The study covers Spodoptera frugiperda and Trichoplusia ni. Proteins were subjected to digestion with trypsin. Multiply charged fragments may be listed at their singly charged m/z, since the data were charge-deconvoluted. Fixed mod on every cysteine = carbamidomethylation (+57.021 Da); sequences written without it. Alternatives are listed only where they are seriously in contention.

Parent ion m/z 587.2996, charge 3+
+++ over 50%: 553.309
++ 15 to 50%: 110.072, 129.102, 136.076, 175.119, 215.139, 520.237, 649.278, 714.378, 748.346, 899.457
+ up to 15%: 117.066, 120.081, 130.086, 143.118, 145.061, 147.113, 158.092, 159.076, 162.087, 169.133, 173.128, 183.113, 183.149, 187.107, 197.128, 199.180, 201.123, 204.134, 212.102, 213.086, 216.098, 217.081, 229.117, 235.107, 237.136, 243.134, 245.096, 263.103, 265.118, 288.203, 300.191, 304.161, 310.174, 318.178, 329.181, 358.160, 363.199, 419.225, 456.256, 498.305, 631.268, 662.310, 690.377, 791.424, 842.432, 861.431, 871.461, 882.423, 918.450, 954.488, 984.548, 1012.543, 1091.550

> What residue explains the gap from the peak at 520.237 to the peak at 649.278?
The residue matching the gap of 129.041 is glutamate (E), residue mass 129.043.

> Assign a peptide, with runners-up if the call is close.
VRLETDQGIVESEER (confident, 99%)

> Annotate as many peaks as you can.
120.081 b2-NH3++; 158.092 y1-NH3; 175.119 y1; 304.161 y2; 498.305 b4; 520.237 y4; 631.268 y5-H2O; 649.278 y5; 714.378 b6; 748.346 y6; 842.432 b7; 861.431 y7; 871.461 a8; 882.423 b8-NH3; 899.457 b8; 918.450 y8; 984.548 a9; 1012.543 b9